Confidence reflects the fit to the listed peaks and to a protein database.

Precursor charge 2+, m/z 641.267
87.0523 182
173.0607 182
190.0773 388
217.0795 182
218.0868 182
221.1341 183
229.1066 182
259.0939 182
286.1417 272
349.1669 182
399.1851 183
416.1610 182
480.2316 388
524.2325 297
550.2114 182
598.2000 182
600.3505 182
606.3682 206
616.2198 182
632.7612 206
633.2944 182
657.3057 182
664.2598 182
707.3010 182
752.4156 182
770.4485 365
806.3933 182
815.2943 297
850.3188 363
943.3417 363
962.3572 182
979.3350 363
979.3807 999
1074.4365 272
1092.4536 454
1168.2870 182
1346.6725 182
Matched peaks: 286.14 = y3-NH3 | 550.21 = b5 | 632.76 = parent-NH3++ | 664.26 = b6 | 850.32 = b8 | 979.38 = b9 | 1074.44 = b10-H2O | 1092.45 = b10
Call: FTDGENGEEING (fairly confident, 90%)
Modified residues: none
Elemental formula: C52H76N14O24
Monoisotopic mass: 1280.5157 Da
Bond coverage: 5 of 11
Protein: Peptide methionine sulfoxide reductase MsrB (msrB, P0A748)
Residues: 126-137
Taxon: Escherichia coli
Measured neutral mass: 1280.519 Da

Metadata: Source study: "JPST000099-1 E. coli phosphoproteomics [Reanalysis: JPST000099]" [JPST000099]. The specimen is from Escherichia coli. Sample details: extract: phosphopeptide enrichment. Cleavage enzyme: trypsin. The mass spectrometer was TripleTOF 5600.